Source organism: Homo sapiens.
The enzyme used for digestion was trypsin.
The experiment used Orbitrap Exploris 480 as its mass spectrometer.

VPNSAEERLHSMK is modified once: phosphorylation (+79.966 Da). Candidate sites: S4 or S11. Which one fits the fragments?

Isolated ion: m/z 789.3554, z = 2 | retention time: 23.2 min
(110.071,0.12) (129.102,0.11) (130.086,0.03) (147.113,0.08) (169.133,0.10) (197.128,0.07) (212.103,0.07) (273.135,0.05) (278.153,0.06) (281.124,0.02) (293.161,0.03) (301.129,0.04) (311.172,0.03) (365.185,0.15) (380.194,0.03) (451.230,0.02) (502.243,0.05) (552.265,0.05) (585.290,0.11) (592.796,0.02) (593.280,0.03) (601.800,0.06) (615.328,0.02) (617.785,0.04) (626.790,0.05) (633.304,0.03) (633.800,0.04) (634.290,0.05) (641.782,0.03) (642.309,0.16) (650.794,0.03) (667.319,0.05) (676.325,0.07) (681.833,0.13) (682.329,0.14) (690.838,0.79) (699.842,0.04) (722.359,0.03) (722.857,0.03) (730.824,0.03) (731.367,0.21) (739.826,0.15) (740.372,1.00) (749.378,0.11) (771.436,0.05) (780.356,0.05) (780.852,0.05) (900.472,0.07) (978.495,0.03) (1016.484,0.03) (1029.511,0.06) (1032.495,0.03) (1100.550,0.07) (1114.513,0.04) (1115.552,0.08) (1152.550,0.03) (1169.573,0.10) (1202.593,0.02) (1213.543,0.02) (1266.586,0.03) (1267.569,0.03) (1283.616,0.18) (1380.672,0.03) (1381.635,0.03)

It is S4, and not S11, that fits y_3 at 365.185, y_7 at 900.472 and y_9 at 1100.550. The modification resides on S4; written in full, VPNS(+79.97)AEERLHSMK.

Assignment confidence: 90%
Identified fragments:
110.071	imm H
129.102	y_1-18
130.086	y_1-17
147.113	y_1
169.133	a_2
197.128	b_2
212.103	internal-PN
278.153	y_2
293.161	b_3-18
311.172	b_3
365.185	y_3
380.194	b_4-98
451.230	b_5-98
502.243	y_4
585.290	y_10-98^2
601.800	b_11-98^2
615.328	y_5
641.782	b_11-18^2
642.309	y_11-98^2
650.794	b_11^2
667.319	b_12-98^2
690.838	y_12-98^2
730.824	y_12-18^2
739.826	y_12^2
740.372	prec-98^2
771.436	y_6
780.356	prec-18^2
780.852	prec-17^2
900.472	y_7
978.495	b_9-98
1029.511	y_8
1100.550	y_9
1115.552	b_10-98
1169.573	y_10-98
1202.593	b_11-98
1213.543	b_10
1283.616	y_11-98
1380.672	y_12-98